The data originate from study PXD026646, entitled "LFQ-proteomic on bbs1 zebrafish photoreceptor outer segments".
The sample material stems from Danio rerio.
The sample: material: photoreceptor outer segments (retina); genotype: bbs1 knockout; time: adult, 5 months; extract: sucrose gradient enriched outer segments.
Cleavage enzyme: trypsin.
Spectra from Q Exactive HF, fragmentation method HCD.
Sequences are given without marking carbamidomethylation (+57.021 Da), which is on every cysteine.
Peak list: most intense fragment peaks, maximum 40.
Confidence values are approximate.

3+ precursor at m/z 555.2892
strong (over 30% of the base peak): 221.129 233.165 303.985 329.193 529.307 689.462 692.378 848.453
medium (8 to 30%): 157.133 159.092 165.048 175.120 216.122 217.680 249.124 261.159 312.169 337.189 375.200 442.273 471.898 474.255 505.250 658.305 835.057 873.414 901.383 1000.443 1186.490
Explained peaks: 175.120 = y1; 329.193 = y3; 442.273 = y4; 529.307 = y5; 692.378 = y6; 848.453 = y8; 505.250 = b4; 873.414 = b8; 312.169 = y3-NH3
Best hit: PFLM(+15.99)PVDGVYSIPGR - confident, 99%
Modified residues: oxidation on M4
Theoretical neutral mass: 1662.8440 Da
Error: +1.1 ppm
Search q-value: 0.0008
Protein: Elongation factor Tu (tufm, Q5BJ17)
Residues: 252-266
Measured neutral mass: 1662.846 Da